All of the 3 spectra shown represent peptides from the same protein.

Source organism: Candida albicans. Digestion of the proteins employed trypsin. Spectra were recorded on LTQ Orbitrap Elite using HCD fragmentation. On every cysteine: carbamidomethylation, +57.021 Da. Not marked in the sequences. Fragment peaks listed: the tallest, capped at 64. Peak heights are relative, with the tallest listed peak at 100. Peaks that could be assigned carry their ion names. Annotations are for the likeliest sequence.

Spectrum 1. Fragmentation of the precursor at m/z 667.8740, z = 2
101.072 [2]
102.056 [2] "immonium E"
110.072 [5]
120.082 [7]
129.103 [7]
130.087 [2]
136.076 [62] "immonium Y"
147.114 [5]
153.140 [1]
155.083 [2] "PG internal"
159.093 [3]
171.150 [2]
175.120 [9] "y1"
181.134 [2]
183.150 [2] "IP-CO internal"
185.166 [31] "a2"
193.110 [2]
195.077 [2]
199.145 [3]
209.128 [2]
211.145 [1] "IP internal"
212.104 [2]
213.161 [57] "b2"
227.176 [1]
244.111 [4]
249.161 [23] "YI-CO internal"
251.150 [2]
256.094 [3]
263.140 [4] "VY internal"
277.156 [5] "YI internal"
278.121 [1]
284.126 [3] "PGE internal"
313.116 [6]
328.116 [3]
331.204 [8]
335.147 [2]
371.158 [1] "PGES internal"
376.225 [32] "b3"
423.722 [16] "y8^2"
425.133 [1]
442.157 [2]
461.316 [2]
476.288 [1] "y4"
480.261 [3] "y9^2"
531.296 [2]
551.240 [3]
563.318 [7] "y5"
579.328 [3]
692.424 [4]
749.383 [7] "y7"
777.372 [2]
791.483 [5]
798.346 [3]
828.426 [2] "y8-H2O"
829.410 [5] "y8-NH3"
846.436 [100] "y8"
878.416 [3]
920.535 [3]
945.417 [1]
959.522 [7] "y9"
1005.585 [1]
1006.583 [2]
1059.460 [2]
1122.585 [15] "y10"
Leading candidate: LVYIPGESSLTR (99%)
Likely interfering peptide: NPDDVVIVAAYR, 2+, precursor 666.35. Ions: 212.10 = b2, 442.16 = b4, 579.33 = y5, 791.48 = y7, 1005.59 = y9

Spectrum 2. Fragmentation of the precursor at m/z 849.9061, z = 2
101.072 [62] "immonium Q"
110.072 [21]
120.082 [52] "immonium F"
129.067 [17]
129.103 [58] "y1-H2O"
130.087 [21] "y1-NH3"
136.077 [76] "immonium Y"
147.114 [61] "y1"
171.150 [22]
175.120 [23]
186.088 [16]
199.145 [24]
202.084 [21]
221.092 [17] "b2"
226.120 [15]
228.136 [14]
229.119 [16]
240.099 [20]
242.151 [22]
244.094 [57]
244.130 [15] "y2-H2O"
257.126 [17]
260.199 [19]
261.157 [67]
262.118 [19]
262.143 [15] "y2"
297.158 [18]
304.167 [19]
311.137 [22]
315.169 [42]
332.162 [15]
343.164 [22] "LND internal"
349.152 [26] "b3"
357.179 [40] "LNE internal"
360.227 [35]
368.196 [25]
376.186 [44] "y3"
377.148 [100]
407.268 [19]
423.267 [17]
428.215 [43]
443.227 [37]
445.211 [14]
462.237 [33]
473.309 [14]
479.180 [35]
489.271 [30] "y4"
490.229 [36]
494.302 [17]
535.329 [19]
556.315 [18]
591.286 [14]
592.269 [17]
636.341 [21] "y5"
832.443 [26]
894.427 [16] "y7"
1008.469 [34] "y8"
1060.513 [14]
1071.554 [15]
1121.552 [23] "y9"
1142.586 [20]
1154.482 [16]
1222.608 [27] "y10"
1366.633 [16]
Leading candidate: YGQQTLNEEFLNDK (99%)

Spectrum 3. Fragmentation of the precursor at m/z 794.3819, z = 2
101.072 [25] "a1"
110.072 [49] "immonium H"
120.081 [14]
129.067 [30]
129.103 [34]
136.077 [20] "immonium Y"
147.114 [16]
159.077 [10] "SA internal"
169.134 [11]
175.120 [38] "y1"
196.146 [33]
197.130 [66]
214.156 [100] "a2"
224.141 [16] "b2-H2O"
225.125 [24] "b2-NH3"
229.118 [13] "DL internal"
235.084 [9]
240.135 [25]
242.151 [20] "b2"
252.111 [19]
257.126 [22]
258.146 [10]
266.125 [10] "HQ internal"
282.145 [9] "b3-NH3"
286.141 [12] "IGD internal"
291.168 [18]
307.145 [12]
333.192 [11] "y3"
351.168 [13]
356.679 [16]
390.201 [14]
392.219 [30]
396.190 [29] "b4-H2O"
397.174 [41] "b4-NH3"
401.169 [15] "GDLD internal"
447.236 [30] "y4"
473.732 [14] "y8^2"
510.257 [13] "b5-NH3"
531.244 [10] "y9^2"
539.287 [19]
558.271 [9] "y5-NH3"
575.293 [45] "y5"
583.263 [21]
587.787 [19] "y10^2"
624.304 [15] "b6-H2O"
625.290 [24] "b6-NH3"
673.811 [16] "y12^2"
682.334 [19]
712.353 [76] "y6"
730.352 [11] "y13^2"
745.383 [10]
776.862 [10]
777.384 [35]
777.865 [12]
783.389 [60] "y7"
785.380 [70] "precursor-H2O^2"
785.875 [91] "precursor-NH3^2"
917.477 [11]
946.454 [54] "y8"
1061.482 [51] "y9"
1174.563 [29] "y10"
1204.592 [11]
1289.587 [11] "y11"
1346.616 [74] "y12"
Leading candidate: QIGDLDYAHQNSAR (99%)

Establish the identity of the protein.
Mitofusin (FZO1, Q59P94).

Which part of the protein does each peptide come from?
LVYIPGESSLTR (43-54), YGQQTLNEEFLNDK (622-635), QIGDLDYAHQNSAR (787-800).

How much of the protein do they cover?
Out of 874 residues, 40; that is 5%.